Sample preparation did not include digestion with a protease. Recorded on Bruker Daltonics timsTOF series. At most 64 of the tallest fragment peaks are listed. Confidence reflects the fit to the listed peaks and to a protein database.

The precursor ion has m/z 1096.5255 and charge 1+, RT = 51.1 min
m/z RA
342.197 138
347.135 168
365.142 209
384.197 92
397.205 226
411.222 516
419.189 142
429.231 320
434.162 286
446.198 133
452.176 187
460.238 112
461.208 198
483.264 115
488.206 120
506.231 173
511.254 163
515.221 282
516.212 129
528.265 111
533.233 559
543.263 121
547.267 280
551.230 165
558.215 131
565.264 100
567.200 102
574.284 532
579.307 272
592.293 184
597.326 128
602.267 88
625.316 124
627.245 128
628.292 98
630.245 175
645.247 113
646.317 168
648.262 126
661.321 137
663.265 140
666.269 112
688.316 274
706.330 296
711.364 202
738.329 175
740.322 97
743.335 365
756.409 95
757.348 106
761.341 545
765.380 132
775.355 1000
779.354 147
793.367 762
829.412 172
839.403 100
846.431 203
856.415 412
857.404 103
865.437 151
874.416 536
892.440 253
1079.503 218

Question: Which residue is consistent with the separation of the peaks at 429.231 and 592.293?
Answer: The residue matching the gap of 163.062 is tyrosine (Y), residue mass 163.063.

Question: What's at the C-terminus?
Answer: Residue: tryptophan (W).

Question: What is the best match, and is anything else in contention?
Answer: DLISYNSVW - firm, 99%

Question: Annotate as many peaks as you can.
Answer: {"b3": 342.20, "SYN-H2O internal": 347.14, "SYN internal": 365.14, "b4-H2O": 411.22, "b4": 429.23, "SYNS internal": 452.18, "y4-NH3": 488.21, "b5-H2O": 574.28, "b5": 592.29, "b6-H2O": 688.32, "b6": 706.33, "a7": 765.38, "b7-H2O": 775.36, "b7": 793.37, "b8-H2O": 874.42, "b8": 892.44, "precursor-NH3": 1079.50}

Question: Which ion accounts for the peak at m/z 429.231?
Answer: m/z 429.231 is assigned as b4, that is, the first 4 residues (DLIS), charge 1+.

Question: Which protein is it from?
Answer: Cyclin-D1-binding protein 1 (CCNDBP1, O95273), residues 148 to 156.